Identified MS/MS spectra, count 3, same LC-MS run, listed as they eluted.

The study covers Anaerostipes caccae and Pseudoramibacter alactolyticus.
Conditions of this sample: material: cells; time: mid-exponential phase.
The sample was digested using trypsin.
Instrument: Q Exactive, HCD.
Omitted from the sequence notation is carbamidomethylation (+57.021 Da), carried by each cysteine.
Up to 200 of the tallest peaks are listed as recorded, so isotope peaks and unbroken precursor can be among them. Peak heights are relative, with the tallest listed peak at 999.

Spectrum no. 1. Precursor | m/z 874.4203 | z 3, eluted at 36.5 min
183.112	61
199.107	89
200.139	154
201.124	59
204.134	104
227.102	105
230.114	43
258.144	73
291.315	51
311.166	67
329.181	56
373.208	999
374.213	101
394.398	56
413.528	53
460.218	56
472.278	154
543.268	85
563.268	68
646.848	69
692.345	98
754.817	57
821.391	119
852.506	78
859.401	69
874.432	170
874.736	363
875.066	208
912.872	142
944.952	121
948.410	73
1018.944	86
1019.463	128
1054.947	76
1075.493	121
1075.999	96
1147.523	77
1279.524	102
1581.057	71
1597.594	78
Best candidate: AKEMLCSESYMDNHQVLLVPEK (90%)
Theoretical neutral mass: 2620.2335 Da
Neutral mass: 2620.239 Da
Residues whose order the peaks leave open: A1-K2, L5-C6, S7-Q15, V16-L17, P20-K22
Identified fragments:
183.112,b(2)-NH3
199.107,internal PE-CO
200.139,b(2)
227.102,internal PE
258.144,y(2)-H2O
311.166,b(3)-H2O
329.181,b(3)
373.208,y(3)
374.213,y(3) iso1
460.218,b(4)
472.278,y(4)
912.872,b(15) 2+
944.952,y(16) 2+
1018.944,b(17) 2+
1075.493,b(18) 2+
1075.999,b(18) 2+ iso1

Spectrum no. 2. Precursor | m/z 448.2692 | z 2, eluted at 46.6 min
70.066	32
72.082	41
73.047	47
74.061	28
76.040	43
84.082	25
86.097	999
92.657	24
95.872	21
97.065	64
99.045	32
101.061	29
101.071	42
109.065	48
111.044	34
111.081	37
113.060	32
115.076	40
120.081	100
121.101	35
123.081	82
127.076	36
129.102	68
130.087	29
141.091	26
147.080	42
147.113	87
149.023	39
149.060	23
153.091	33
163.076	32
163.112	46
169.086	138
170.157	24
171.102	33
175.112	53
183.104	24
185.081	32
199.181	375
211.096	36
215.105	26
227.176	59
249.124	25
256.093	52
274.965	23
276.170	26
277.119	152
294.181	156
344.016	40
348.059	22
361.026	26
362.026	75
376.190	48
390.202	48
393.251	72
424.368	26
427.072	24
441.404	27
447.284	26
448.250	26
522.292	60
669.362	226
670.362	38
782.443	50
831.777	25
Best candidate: LLFEVFK (99%)
Theoretical neutral mass: 894.5215 Da
Neutral mass: 894.524 Da
Residues whose order the peaks leave open: none
Identified fragments:
72.082,imm. V
84.082,imm. K-NH3
86.097,imm. L/I
120.081,imm. F
129.102,y(1)-H2O
130.087,y(1)-NH3
147.113,y(1)
199.181,a(2)
227.176,b(2)
249.124,internal FE-CO
276.170,y(2)-H2O
277.119,internal FE
294.181,y(2)
376.190,internal FEV
390.202,internal LFE
393.251,y(3)
522.292,y(4)
669.362,y(5)
670.362,y(5) iso1
782.443,y(6)

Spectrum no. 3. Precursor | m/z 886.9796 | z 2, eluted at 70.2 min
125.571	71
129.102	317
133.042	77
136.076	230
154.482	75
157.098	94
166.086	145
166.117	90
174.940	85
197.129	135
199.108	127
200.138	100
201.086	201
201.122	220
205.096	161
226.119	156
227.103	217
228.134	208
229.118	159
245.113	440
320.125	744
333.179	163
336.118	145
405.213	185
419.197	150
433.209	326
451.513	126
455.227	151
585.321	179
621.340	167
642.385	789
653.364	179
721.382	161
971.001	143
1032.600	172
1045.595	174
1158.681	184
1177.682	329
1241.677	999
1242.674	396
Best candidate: GFDIVPEIM[Oxidation]IPLVGEK (90%)
Theoretical neutral mass: 1771.9430 Da
Neutral mass: 1771.945 Da
Residues whose order the peaks leave open: G1-F2, P6-I10, P11-V13, G14-K16
Identified fragments:
129.102,y(1)-H2O
205.096,b(2)
320.125,b(3)
333.179,y(3)
405.213,a(4)
433.209,b(4)
621.340,y(11) 2+
642.385,y(6)
1177.682,y(11)-CH4SO
1241.677,y(11)
1242.674,y(11) iso1